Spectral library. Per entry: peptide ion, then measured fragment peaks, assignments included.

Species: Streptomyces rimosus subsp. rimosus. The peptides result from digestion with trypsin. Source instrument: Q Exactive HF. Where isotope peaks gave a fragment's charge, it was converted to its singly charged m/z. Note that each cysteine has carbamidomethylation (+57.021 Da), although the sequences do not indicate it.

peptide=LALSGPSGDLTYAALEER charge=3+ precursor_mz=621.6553
136.076 982 imm. Y
143.118 115
157.134 204 a2
166.087 123
171.113 184
175.119 355 y1
181.097 67
185.129 312 b2
185.165 64
199.181 59
201.087 64
201.124 77 internal-LS
207.113 94 internal-YA-CO
235.108 70 internal-YA
237.124 112
242.150 97
247.111 63
298.175 68
298.213 61 b3
304.162 344 y2
357.141 170 internal-PSGD
371.192 75
414.162 94
433.205 274 y3
444.294 182
483.187 77
501.195 103
513.266 90
515.332 141
546.290 465 y4
586.368 70
596.266 77
612.340 200
614.277 98
617.326 974 y5
629.376 191
681.422 90
688.364 999 y6
697.316 72
726.392 70
727.376 70
743.416 636
770.492 59
780.387 71 b9-H2O
792.424 103
798.400 230 b9
810.415 121
825.459 86
842.486 452
851.428 706 y7
881.432 61
885.519 110
891.494 79
911.489 69 b10
952.474 366 y8
955.571 296
994.522 282 b11-H2O
998.601 132
1000.532 111
1012.536 116 b11
1065.558 64 y9
1115.599 68
1252.739 78
1324.638 59 y12
Certainty: 99%

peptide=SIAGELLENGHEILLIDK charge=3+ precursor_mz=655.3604
136.076 66
141.103 37
143.119 51
147.113 80 y1
159.092 48
169.098 53
171.114 42
173.129 990 a2
175.120 112
183.150 42
185.130 33
187.072 93
197.129 60
199.181 53
201.124 262 b2
213.088 32
215.140 78
226.119 57
227.176 46
242.151 47 internal-IAG
243.134 61
258.109 167 internal-AGE
262.141 172 y2
272.161 51 b3
300.156 86 internal-GEL
326.181 81
332.161 47
343.205 96
371.195 78 internal-IAGE
375.226 75 y3
384.205 56
488.313 60 y4
498.343 38
567.291 34
586.313 125
601.397 44 y5
632.348 39
643.347 35
657.351 91
748.365 35
754.403 999
783.400 36
793.384 66
817.459 43
848.429 55
866.439 162
867.483 210
884.452 130
906.472 77
914.514 186
915.505 34
966.563 120
1011.568 532
1018.623 94
1019.605 71 y9-H2O
1037.601 47 y9
1050.495 38
1151.648 36 y10
1152.640 98
1163.577 52
1280.683 93 y11
1389.746 34
1393.778 106 y12
1763.966 69 y16
Certainty: 99%